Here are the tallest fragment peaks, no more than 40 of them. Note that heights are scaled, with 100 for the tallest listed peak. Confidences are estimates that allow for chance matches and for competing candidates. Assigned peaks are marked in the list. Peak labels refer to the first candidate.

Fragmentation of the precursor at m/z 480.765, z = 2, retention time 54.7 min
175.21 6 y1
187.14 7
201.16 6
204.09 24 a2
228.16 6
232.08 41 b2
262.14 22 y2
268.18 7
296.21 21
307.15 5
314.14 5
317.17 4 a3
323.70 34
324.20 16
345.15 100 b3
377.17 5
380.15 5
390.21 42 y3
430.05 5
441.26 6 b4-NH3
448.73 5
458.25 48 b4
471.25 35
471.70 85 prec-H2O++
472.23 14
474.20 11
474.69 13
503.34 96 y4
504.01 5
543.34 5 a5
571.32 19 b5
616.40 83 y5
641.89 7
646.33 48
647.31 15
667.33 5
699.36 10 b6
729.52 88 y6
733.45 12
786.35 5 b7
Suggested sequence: C(cam)ALLLQSR - 99%
Modifications: carbamidomethylation on C1 | Theoretical neutral mass: 959.5222 Da | Bond coverage: 6 of 7 | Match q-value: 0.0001 | Source protein: PROP1-like PPR domain-containing protein (AB1Y20_016988, A0AB34I7K7) | Protein positions: 535-542 | Taxon: Prymnesium parvum

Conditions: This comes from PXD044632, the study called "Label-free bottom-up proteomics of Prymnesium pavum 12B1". In terms of species, the sample is from Prymnesium parvum. Conditions of this sample: strain: 12B1; material: lyophilized cell pellet; extract: tryptic peptides (urea/SDS lysate). The proteins had been digested by trypsin. Instrument and fragmentation method: Orbitrap Fusion, CID. MS2 resolution: low (0.5 m/z tolerance).